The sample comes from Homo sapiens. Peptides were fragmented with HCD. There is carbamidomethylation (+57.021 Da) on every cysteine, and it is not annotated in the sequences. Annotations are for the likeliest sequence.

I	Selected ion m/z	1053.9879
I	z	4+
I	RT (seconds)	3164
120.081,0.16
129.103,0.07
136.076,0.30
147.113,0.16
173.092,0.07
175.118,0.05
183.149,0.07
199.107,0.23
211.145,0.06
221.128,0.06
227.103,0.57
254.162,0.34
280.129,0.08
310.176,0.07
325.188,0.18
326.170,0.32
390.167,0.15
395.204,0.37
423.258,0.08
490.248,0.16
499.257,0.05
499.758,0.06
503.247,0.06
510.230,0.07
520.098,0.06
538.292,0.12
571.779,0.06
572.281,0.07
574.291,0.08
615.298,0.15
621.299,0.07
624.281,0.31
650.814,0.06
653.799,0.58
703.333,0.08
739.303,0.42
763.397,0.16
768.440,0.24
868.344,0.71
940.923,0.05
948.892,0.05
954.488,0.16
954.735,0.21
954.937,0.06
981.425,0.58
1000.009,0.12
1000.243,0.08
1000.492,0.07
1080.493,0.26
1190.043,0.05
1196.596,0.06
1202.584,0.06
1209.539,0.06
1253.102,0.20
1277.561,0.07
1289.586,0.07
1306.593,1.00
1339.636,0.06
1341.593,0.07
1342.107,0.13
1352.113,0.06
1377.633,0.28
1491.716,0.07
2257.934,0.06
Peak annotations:
175.118  y1 +R
395.204  y3 +YG
510.230  y4 +D
624.281  y5 +N
739.303  y6 +D
868.344  y7 +E
981.425  y8 +L
1080.493  y9 +V
1209.539  y10 +E
1306.593  y11 +P
653.799  y11 2+
1377.633  y12 +A
1352.113  y23-H2O 2+
173.092  internal AT
199.107  internal TP
227.103  internal PE
326.170  internal PEV
390.167  internal PEY
503.247  internal PEYL
574.291  internal PEYLA
120.081  Imm-F
136.076  Imm-Y
Candidate: DFGLCKEGIKDGATM[+15.9949]KTFCGTPEYLAPEVLEDNDYGR
Confidence: good, 90%
Mods: oxidation on M15
Elemental formula: C182H278N46O63S3
Share of listed intensity explained: 62%
Cleavages seen: 11 of 36
Protein match: RAC-alpha serine/threonine-protein kinase (AKT1, P31749)
Location: 292-328
Protein's organism: Homo sapiens
Precursor neutral mass: 4211.922 Da